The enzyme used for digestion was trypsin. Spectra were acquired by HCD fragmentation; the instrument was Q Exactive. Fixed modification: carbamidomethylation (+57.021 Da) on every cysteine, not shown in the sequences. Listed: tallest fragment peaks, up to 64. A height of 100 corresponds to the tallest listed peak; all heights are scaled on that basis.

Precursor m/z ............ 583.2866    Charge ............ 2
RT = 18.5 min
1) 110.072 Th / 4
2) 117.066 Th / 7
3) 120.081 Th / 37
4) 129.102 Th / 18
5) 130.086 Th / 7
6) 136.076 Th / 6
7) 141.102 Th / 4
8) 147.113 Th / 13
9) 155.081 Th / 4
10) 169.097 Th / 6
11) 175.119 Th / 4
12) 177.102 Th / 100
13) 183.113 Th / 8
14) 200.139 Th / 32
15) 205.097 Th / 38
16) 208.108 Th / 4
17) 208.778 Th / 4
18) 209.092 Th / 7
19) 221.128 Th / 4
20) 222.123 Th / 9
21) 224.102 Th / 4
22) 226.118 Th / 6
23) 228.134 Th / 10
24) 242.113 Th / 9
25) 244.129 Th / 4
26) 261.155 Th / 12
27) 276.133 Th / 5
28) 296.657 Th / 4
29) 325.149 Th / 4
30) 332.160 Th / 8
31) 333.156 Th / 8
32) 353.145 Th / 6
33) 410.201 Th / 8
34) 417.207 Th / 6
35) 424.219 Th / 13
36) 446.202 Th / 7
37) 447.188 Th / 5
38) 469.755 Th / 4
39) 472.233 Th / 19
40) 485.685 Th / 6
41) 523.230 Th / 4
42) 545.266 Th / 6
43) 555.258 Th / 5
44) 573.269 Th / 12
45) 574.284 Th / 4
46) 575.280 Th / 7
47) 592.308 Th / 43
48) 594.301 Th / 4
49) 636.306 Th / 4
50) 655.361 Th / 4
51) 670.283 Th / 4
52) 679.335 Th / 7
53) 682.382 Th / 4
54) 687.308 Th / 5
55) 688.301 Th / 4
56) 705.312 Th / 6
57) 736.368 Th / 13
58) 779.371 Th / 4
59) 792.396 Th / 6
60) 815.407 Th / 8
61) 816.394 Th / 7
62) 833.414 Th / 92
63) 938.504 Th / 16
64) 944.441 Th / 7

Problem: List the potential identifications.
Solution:
#1 GFQPGSPAYNK [0.99]

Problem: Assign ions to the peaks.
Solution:
177.102  a2
833.414  y8
592.308  y5
205.097  b2
120.081  imm F
472.233  y9-H2O++
129.102  y1-H2O
736.368  y7
424.219  y3
147.113  y1
573.269  int. PGSPAY
261.155  y2
242.113  int. PGS
332.160  int. PAY
815.407  y8-H2O
333.156  b3
410.201  int. PGSPA
944.441  y9-NH3
816.394  y8-NH3
446.202  int. PAYN
679.335  y6
575.280  y5-NH3
130.086  y1-NH3
169.097  int. PA
226.118  int. QP
136.076  imm Y
417.207  y8++
276.133  int. FQ
296.657  y5++
574.284  prec-H2O++
155.081  int. PG
244.129  y2-NH3
141.102  int. PA-CO
224.102  int. PGS-H2O

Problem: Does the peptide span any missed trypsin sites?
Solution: Count: 0.

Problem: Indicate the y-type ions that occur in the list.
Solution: y1, y2, y3, y5, y6, y7 and y8.

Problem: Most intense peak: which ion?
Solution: The ion observed at m/z 177.102 is a2. It represents the first 2 residues (GF), charge 1+, minus CO.

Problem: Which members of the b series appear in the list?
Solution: b2 and b3.